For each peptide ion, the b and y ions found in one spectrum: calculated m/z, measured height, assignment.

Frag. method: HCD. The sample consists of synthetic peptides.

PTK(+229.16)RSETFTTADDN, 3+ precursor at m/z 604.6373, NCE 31
133.061	86	y1
248.088	34	y2
363.115	6	y3
464.774	12	b6²⁺
515.298	10	b7²⁺
588.832	43	b8²⁺
639.356	64	b9²⁺
689.880	62	b10²⁺
725.399	52	b11²⁺
782.912	71	b12²⁺
840.426	100	b13²⁺

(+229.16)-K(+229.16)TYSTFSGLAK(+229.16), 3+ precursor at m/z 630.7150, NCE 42
294.218	34	b1²⁺
344.742	36	b2²⁺
376.276	96	y1
426.273	43	b3²⁺
447.313	100	y2
469.789	63	b4²⁺
520.313	60	b5²⁺
560.397	21	y3
587.428	33	b1
593.847	26	b6²⁺
617.418	50	y4
637.363	26	b7²⁺
665.874	40	b8²⁺
688.476	9	b2
704.450	57	y5
722.416	8	b9²⁺
757.935	3	b10²⁺
851.519	23	y6
938.571	8	b4
952.567	7	y7
1039.599	14	y8
1186.687	3	b6
1202.662	3	y9
1273.719	2	b7
1303.710	5	y10
1330.741	5	b8
1443.825	2	b9

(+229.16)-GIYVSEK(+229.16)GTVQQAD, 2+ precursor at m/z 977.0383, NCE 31
134.045	2	y1
205.082	3	y2
287.192	18	b1
333.140	6	y3
400.276	32	b2
461.199	7	y4
563.339	28	b3
618.374	15	b7²⁺
646.884	7	b8²⁺
662.407	30	b4
697.408	39	b9²⁺
746.942	52	b10²⁺
749.440	8	b5
810.972	98	b11²⁺
875.001	100	b12²⁺
878.482	12	b6
910.520	67	b13²⁺
1075.594	11	y8
1204.637	4	y9
1235.740	4	b7
1291.669	11	y10
1390.738	6	y11
1393.809	3	b9
1492.878	5	b10
1553.801	3	y12

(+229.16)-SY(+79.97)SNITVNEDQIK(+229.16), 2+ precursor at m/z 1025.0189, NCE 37
317.202	31	b1
376.276	100	y1
489.360	34	y2
560.232	12	b2
617.418	61	y3
647.264	10	b3
732.445	20	y4
761.307	54	b4
861.488	10	y5
874.391	31	b5
975.531	28	y6
1074.599	14	y7
1175.647	20	y8
1188.550	6	b8
1288.731	3	y9
1317.593	6	b9
1402.774	3	y10
1432.620	12	b10
1489.806	3	y11
1560.678	4	b11

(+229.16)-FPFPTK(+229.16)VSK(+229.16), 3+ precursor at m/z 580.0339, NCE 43
376.276	21	y1
377.239	89	b1
460.321	8	y4²⁺
463.308	48	y2
474.291	11	b2
510.845	8	y5²⁺
559.371	100	y6²⁺
562.376	29	y3
588.863	5	b6²⁺
621.360	17	b3
632.905	22	y7²⁺
638.397	3	b7²⁺
681.431	47	y8²⁺
819.460	1	b5
919.634	3	y4
1020.682	3	y5
1117.734	12	y6
1264.803	1	y7
1361.856	1	y8

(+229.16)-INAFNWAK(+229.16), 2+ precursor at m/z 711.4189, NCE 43
343.254	81	b1
376.276	95	y1
447.313	79	y2
457.297	100	b2
528.334	65	b3
633.392	34	y3
675.403	36	b4
747.435	26	y4
789.446	51	b5
894.503	13	y5
965.541	7	y6
975.525	13	b6
1046.562	7	b7
1079.583	14	y7

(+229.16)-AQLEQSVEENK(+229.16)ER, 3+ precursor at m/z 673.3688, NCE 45
175.119	44	y1
301.207	46	b1
304.162	6	y2
331.213	2	y3²⁺
388.235	9	y4²⁺
429.266	100	b2
452.756	6	y5²⁺
517.277	2	y6²⁺
542.350	52	b3
566.812	1	y7²⁺
610.328	2	y8²⁺
661.419	3	y3
671.393	55	b4
674.357	2	y9²⁺
738.878	2	y10²⁺
775.462	8	y4
799.451	21	b5
886.483	17	b6
904.505	9	y5
922.494	2	b12²⁺
985.552	3	b7
1033.548	9	y6
1114.594	3	b8
1132.616	5	y7
1219.648	9	y8
1347.707	4	y9
1357.680	2	b10
1476.749	5	y10
1589.833	2	y11

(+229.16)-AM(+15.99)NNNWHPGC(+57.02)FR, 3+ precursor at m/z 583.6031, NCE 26
175.119	2	y1
318.650	6	y5²⁺
387.179	13	y6²⁺
480.219	5	y7²⁺
537.240	1	y8²⁺
539.240	5	y4
557.258	35	b7²⁺
636.292	100	y5
676.329	3	b4
714.311	1	b10²⁺
773.351	19	y6
787.845	1	b11²⁺
790.372	17	b5
959.430	4	y7
976.451	20	b6
1113.510	2	b7

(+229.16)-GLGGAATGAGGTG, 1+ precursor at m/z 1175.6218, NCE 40
177.087	3	y2
234.108	1	y3
287.192	91	b1
400.276	43	b2
457.297	43	b3
514.319	100	b4
585.356	88	b5
656.393	38	b6
757.441	14	b7
814.462	16	b8
885.499	5	b9
942.521	3	b10

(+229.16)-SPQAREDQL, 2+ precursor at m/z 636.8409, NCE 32
317.202	25	b1
507.264	100	b7²⁺
571.294	8	b8²⁺
956.480	17	y8

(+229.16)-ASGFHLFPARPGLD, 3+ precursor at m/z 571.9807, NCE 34
363.201	6	y7²⁺
365.198	100	b5²⁺
401.203	3	y4
421.740	24	b6²⁺
445.261	6	b3
495.274	4	b7²⁺
561.806	1	y10²⁺
592.329	58	b4
628.341	3	y6
725.394	47	y7
729.388	10	b5
872.462	23	y8
985.547	9	y9